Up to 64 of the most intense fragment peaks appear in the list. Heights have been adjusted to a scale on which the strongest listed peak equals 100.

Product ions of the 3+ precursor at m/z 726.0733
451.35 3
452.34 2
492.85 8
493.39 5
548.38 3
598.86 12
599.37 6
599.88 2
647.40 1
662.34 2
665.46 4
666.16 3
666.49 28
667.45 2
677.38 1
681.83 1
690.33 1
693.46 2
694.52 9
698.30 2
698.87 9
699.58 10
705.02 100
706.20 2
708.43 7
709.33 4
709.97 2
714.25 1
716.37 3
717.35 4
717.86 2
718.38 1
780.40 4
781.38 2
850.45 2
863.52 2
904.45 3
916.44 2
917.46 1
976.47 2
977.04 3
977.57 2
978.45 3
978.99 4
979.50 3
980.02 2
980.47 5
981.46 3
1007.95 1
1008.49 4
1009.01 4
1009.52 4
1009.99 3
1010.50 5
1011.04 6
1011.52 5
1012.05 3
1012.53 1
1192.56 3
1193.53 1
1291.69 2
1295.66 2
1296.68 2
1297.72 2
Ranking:
1. [+304.2071]-M[+15.9949]VNDAEPDTK[+304.2071]K[+304.2071]: 0.90
Modified residues: a TMTpro tag on the N-terminus, oxidation on M1, a TMTpro tag on K10 and a TMTpro tag on K11
Elemental formula: C75[13C]21H161N17[15N]6O30S
Error: -2.1 ppm
Share of listed intensity explained: 14%
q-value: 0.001
Protein: ATP-dependent RNA helicase DDX18 (DDX18, Q9NVP1)
Protein positions: 117-127
Organism: Homo sapiens
Observed mass: 2175.198 Da
Peak labels: y1 +K[+304.2071] = 451.35, y5 2+ = 598.86, y7 2+ +AE = 698.87, b3 +[+304.2071]-M[+15.9949]VN = 665.46, b4 +D = 780.40, b6 +AE = 980.47, b8 +PD = 1192.56, b4 M+1 = 781.38, b6 M+1 = 981.46, b8 M+1 = 1193.53

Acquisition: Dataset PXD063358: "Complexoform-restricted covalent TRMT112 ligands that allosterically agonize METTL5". The analysed material came from Homo sapiens. Recorded for this sample: strain: Ramos; material: cells; extract: streptavidin enrichment of probe-labelled proteins (protein-directed ABPP); method: TMT multiplex, MS3, Orbitrap; multiplexed conditions: DMSO or competitors FWG-1A, FWG-1B, FWG-2A, FWG-2B (50 µM, 3 h) followed by alkyne probes FWG-3A, FWG-3B, FWG-4A, FWG-4B (10 µM, 1 h); fraction: 06. Proteolysis: trypsin. The fragments were produced by CID. Fragment tolerance: 0.5 m/z.